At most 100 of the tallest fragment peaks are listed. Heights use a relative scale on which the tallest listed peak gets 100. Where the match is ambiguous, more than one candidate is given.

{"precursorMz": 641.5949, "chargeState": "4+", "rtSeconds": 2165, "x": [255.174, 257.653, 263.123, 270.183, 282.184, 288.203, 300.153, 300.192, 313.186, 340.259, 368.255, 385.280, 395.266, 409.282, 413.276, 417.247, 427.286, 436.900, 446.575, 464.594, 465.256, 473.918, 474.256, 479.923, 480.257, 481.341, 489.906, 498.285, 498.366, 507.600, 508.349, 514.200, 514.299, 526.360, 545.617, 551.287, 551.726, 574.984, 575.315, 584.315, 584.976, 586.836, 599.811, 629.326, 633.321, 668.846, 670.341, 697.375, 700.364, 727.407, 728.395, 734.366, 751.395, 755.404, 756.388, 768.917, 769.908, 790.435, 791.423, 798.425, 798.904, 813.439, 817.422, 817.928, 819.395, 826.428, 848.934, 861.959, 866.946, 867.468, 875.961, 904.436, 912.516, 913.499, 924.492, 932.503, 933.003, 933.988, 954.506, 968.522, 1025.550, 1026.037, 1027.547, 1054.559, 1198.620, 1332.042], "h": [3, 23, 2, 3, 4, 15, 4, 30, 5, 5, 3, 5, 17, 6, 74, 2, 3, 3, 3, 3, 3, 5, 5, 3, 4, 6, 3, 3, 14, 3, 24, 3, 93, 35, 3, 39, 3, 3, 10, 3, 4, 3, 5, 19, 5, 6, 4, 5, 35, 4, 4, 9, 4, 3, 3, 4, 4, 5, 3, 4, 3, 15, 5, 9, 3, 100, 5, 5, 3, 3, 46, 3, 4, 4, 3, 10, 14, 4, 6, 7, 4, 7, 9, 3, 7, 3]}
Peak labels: -
Proposed sequence: unassigned

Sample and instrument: Material from Myxococcus xanthus DK 1622 was analysed. Sample details: strain: DK1622 background; material: cells. Peptides were produced with trypsin as the protease. Fragment spectra were generated by HCD and measured on Orbitrap Exploris 480.